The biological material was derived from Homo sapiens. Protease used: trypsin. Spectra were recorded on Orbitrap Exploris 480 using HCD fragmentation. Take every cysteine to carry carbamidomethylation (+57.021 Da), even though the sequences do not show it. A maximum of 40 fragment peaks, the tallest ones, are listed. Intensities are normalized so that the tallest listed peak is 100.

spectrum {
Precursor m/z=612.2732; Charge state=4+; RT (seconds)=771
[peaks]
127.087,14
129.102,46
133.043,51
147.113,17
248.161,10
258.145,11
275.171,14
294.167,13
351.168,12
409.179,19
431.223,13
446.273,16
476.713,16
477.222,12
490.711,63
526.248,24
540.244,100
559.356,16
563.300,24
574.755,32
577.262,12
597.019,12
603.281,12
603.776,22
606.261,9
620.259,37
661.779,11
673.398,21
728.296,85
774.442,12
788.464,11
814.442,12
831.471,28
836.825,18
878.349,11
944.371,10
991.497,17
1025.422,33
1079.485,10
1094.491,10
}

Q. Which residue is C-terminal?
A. Lysine, symbol K.

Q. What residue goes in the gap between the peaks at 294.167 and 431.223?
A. For a gap of 137.056, the match is histidine (H), with residue mass 137.059.

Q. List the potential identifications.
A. HRHPECYVCTDCGTNLK(+43.01)QK (0.90)

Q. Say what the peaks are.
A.
129.102 → y1-H2O
133.043 → immonium C(cam)
147.113 → y1
258.145 → y2-NH3
275.171 → y2
294.167 → b2
409.179 → b6++
431.223 → b3
446.273 → y3
490.711 → b7++
540.244 → b8++
559.356 → y4
620.259 → b9++
661.779 → b10-H2O++
673.398 → y5
728.296 → b11++
774.442 → y6
814.442 → y7-NH3
831.471 → y7
836.825 → b13++
878.349 → b14-H2O++
944.371 → b15++
991.497 → y8
1079.485 → b8